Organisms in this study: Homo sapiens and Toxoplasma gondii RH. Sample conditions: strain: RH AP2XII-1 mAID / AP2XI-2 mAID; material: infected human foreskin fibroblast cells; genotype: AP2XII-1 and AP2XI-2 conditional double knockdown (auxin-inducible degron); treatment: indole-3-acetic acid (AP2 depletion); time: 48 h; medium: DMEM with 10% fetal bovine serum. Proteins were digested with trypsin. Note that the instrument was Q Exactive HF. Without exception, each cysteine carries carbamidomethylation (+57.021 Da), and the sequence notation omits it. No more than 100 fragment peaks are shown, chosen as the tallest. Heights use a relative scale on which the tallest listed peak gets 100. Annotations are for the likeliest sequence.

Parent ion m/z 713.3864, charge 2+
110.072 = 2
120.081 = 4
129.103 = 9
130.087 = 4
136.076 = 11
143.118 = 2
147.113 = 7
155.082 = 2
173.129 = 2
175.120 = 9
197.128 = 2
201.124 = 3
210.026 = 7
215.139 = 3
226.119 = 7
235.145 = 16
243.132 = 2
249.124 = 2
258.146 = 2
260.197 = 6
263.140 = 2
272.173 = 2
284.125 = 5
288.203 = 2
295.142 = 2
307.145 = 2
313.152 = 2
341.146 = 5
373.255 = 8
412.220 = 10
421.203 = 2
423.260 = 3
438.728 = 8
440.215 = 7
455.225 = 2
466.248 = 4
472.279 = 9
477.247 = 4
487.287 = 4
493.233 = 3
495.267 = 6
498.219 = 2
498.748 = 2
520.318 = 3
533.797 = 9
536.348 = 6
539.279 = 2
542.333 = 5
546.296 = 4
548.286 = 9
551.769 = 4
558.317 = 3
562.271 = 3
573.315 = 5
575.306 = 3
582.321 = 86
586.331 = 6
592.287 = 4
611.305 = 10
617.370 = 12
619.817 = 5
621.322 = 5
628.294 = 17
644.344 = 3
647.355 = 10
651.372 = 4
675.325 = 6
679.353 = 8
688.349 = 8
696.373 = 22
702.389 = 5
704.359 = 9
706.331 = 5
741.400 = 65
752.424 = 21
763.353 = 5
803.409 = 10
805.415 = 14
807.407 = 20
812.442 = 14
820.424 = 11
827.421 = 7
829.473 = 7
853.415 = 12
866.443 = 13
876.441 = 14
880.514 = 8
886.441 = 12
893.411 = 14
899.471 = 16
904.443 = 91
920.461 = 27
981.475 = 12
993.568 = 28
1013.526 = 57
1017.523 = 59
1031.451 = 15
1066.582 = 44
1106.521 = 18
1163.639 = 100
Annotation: 147.113 y1, 260.197 y2, 423.260 y3, 536.348 y4, 651.372 y5, 752.424 y6, 880.514 y7, 1066.582 y9, 533.797 y9++, 1163.639 y10, 582.321 y10++, 263.140 b2, 129.103 y1-H2O, 130.087 y1-NH3, 573.315 y10-H2O++, 235.145 a2, 284.125 internal-PGE, 412.220 internal-PGEK, 493.233 internal-TDLY, 628.294 internal-PGEKTD, 136.076 imm. Y
Peptide: YVPGEKTDLYIK
Conf.: secure
Competing matches: none found
Formula: C67H104N14O20 | Theoretical neutral mass: 1424.7551 Da | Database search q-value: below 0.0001 | Species: Toxoplasma gondii | Measured neutral mass: 1424.758 Da